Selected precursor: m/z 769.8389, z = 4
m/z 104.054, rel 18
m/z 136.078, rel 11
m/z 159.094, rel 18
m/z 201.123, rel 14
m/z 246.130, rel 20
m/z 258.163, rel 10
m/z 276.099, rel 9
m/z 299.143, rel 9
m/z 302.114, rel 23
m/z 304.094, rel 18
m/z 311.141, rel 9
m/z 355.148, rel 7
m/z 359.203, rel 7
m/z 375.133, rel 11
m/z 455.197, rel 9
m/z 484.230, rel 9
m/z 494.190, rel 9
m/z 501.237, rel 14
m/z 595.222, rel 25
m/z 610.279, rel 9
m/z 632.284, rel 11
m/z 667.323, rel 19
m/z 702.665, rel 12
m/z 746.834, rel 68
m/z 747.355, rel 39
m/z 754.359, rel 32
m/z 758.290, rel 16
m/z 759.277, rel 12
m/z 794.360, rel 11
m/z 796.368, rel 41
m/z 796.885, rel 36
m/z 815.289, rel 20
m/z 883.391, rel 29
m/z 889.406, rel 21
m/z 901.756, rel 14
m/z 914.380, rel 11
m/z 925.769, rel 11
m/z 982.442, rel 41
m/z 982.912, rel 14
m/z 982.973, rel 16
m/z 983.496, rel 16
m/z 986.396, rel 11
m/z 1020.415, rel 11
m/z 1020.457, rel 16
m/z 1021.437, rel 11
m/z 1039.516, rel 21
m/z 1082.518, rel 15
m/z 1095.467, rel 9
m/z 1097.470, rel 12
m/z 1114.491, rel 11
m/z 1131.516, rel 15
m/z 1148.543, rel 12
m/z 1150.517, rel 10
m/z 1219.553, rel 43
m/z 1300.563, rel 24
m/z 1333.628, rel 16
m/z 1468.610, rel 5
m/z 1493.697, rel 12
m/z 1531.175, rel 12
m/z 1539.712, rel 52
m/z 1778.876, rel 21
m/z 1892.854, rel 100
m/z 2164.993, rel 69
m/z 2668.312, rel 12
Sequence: NGMAGYYGVSLADWVC[+57.0215]LAQHESNYNTR [highly likely, 90%]
Formula: C133H194N38O43S2
Monoisotopic mass: 3075.3603 Da
Error: -11.0 ppm
Source protein: Lysozyme C-2 (Lyz2, P08905)
Residues: 33-59
Assigned peaks: 104.054: immonium M, 136.078: immonium Y, 159.094: immonium W, 455.197: internal-AGYY, 494.190: internal-ESNY, 610.279: y10²⁺, 667.323: y5, 746.834: y12²⁺, 754.359: y6, 796.368: y13²⁺, 883.391: y7, 889.406: y14²⁺, 901.756: y23³⁺, 982.442: y16²⁺, 1020.457: y8, 1082.518: y18²⁺, 1219.553: y10, 1468.610: b14-NH3, 1892.854: y15

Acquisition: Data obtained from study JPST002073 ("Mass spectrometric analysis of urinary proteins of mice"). The sample analysed here came from Mus musculus. Experimental condition: material: urine. Proteins were cut into peptides with trypsin. Instrument = TripleTOF 5600.